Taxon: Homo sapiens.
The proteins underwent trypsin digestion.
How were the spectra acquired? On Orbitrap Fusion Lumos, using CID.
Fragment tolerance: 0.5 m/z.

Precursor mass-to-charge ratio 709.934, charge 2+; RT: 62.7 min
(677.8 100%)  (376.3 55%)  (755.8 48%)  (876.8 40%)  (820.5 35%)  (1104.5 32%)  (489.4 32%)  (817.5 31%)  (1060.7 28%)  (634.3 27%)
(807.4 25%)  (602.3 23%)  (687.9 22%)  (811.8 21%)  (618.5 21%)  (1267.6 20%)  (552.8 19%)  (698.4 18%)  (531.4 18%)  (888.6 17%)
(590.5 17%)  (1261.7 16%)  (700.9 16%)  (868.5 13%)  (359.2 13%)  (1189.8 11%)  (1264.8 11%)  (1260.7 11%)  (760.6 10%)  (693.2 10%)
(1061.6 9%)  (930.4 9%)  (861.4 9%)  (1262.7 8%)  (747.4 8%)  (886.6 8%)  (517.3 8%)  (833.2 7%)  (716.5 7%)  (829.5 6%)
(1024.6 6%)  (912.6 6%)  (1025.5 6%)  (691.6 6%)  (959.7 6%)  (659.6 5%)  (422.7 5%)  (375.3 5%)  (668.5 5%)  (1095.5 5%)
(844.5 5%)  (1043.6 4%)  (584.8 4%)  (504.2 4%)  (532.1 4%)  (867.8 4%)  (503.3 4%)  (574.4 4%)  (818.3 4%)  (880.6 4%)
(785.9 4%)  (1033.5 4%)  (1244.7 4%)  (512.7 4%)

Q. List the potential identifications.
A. [TMT6plex]-ETAAGGLTLK[TMT6plex] - 99%

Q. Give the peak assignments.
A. 376.3 [y1] | 489.4 [y2] | 590.5 [y3] | 760.6 [y5] | 817.5 [y6] | 888.6 [y7] | 959.7 [y8] | 1060.7 [y9] | 359.2 [b1] | 531.4 [b3] | 602.3 [b4] | 716.5 [b6] | 829.5 [b7] | 1043.6 [b9] | 698.4 [b6-H2O] | 912.6 [b8-H2O] | 503.3 [a3] | 574.4 [a4] | 700.9 [prec-H2O^2+] | 1061.6 [y9 iso1]

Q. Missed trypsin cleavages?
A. No.